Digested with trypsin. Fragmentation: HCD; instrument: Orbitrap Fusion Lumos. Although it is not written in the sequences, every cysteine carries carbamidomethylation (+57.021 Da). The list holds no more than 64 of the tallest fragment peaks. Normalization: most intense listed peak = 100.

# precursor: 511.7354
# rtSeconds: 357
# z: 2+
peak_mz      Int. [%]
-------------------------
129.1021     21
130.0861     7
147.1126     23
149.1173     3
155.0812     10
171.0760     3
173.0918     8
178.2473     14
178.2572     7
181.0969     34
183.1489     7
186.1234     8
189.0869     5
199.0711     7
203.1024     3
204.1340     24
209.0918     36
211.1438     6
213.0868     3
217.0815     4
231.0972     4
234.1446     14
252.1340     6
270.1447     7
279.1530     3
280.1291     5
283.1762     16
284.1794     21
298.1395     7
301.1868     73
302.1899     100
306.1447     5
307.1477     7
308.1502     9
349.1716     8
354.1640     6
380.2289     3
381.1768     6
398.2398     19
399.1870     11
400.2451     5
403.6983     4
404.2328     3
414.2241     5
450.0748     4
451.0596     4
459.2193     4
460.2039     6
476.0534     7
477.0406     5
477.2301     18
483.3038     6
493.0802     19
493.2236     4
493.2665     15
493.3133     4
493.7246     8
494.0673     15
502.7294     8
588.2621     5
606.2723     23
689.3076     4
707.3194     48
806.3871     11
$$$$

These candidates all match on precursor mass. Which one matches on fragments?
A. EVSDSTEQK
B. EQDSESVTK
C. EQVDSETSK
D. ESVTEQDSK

The answer is ESVTEQDSK, option D.

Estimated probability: 99%
Ions assigned: 707.3194 [y6]; 606.2723 [y5]; 147.1126 [y1]; 129.1021 [y1-H2O]; 477.2301 [y4]; 234.1446 [y2]; 806.3871 [y7]; 399.1870 [b4-H2O]; 502.7294 [parent-H2O^2]; 349.1716 [y3]; 199.0711 [b2-H2O]; 130.0861 [y1-NH3]; 298.1395 [b3-H2O]; 354.1640 [y6^2]; 460.2039 [y4-NH3]; 588.2621 [y5-H2O]; 189.0869 [a2]; 217.0815 [b2]; 459.2193 [y4-H2O]; 403.6983 [y7^2]; 689.3076 [y6-H2O]